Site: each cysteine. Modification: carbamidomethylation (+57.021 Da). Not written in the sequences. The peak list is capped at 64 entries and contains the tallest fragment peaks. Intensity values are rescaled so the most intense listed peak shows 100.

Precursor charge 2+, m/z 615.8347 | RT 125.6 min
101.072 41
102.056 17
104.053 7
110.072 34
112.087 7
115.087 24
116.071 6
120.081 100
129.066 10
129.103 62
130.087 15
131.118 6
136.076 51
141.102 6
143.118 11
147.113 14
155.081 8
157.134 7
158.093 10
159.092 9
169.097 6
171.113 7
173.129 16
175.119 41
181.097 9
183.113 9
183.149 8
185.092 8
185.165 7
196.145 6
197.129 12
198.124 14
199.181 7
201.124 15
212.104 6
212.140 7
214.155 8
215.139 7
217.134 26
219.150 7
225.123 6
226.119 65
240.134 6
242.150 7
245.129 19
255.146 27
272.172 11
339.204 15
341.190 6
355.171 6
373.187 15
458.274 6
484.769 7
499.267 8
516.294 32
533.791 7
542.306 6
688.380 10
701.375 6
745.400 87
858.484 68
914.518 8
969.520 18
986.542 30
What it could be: {"FPQLGATPFPR": 0.99}
Modifications: none
Share of listed intensity explained: 62%
Backbone bonds with an ion: 8 of 10
Ion assignments: 101.072 imm. Q, 112.087 imm. R-NH3, 120.081 imm. F, 129.066 internal-GA, 143.118 internal-LG-CO, 158.093 y1-NH3, 171.113 internal-LG, 175.119 y1, 198.124 internal-PQ-CO, 214.155 internal-QL-CO, 217.134 a2, 226.119 internal-PQ, 242.150 internal-QL, 245.129 b2, 255.146 y2-NH3, 272.172 y2, 339.204 internal-PQL, 373.187 b3, 484.769 y9-H2O++, 499.267 y4-NH3, 516.294 y4, 533.791 y10-NH3++, 542.306 y10++, 688.380 y6, 745.400 y7, 858.484 y8, 969.520 y9-NH3, 986.542 y9

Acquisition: organism=Homo sapiens. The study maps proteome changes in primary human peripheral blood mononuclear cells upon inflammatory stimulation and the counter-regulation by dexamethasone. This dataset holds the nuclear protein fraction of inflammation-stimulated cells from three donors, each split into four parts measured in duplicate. Experimental condition: material: peripheral blood mononuclear cells; treatment: inflammatory stimulation; extract: nuclear proteins; method: Q Exactive LC-MS/MS. Protein cleavage by trypsin. The peptide ions were fragmented by HCD.